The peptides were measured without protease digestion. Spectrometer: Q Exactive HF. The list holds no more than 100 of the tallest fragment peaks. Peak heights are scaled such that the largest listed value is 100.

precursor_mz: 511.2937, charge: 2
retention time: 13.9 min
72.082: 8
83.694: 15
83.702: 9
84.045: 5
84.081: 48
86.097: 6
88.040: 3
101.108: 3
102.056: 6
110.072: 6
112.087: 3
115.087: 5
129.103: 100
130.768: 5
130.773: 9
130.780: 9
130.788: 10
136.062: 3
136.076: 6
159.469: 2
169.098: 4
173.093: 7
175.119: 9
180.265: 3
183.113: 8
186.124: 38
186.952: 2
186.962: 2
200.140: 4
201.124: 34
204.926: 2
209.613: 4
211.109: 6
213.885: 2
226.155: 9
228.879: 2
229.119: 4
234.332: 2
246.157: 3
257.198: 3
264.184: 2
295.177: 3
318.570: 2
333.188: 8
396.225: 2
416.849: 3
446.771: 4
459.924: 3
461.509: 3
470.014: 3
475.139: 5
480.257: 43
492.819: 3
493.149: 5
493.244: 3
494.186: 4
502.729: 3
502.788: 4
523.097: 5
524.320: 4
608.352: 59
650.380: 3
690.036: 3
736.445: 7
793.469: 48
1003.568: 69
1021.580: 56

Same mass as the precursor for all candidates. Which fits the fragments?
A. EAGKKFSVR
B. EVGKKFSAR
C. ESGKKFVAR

Pick B, EVGKKFSAR.

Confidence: 99%
Peak labels: 175.119 y1 | 246.157 y2 | 333.188 y3 | 480.257 y4 | 608.352 y5 | 736.445 y6 | 793.469 y7 | 446.771 y8 2+ | 229.119 b2 | 211.109 b2-H2O | 396.225 b4-H2O | 524.320 b5-H2O | 102.056 a1 | 201.124 a2 | 1021.580 p | 72.082 immonium V | 84.045 immonium E-H2O | 84.081 immonium K-NH3 | 101.108 immonium K | 112.087 immonium R-NH3